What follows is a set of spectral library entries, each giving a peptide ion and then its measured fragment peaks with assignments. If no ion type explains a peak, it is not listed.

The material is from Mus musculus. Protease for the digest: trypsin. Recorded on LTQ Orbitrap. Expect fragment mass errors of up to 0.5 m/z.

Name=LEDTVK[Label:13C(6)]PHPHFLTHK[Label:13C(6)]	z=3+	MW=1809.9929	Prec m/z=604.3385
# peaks
215.21,7 <a2>
243.25,9 <b2>
434.25,47 <y7-18^2>
443.39,32 <y7^2>
511.83,6 <y8^2>
523.87,32 <y13^3>
551.26,6 <y9-18^2>
558.39,8 <b5>
560.74,26 <y9^2 or y14-18^3>
566.71,14 <y14^3>
580.70,15 <b10^2>
618.41,13 <y10-18^2>
633.47,11 <y5-18>
651.40,9 <y5>
667.93,7 <y11-18^2>
718.38,12 <y12-18^2>
727.42,20 <y12^2>
752.66,10 <b13-18^2>
785.16,77 <y13^2>
821.18,26 <b14-18^2>
830.25,100 <b14^2>
885.55,7 <y7>
926.61,43 <b8>
927.59,13 <b8 iso1>
Confidence in the match: 99%

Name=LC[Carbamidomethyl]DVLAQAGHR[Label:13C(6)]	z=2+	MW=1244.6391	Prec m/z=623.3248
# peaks
274.16,7 <b2>
318.32,6 <y2>
375.19,25 <y3>
389.21,21 <b3>
446.33,25 <y4>
460.20,9 <a4>
486.77,13 <y9^2>
488.10,16 <b4>
556.33,7 <y5-18>
566.77,17 <y10^2>
573.35,7 <a5>
574.35,27 <y5>
601.57,14 <b5>
602.55,6 <b5 iso1>
614.16,100 <parent-18^2>
645.35,74 <y6>
654.25,4 <b6-18>
672.27,7 <b6>
758.31,61 <y7>
857.66,16 <y8>
972.55,44 <y9>
1065.38,13 <b10>
Confidence in the match: 99%

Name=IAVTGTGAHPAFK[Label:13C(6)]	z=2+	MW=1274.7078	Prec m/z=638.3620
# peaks
468.22,26 <y4>
525.23,3 <b6-18>
537.33,11 <y11-18^2>
546.45,23 <y11^2>
605.40,8 <y5>
606.47,3 <y5 iso1>
629.60,100 <parent-18^2>
653.35,3 <b8-18>
676.24,3 <y6>
733.35,10 <y7>
734.43,3 <y7 iso1>
790.34,4 <b9-18>
808.25,20 <b9>
809.26,7 <b9 iso1>
873.42,3 <y9-18>
891.45,16 <y9>
892.30,5 <y9 iso1>
976.36,3 <b11>
992.39,17 <y10>
993.46,5 <y10 iso1>
1123.42,4 <b12>
1124.40,3 <b12 iso1>
Confidence in the match: 99%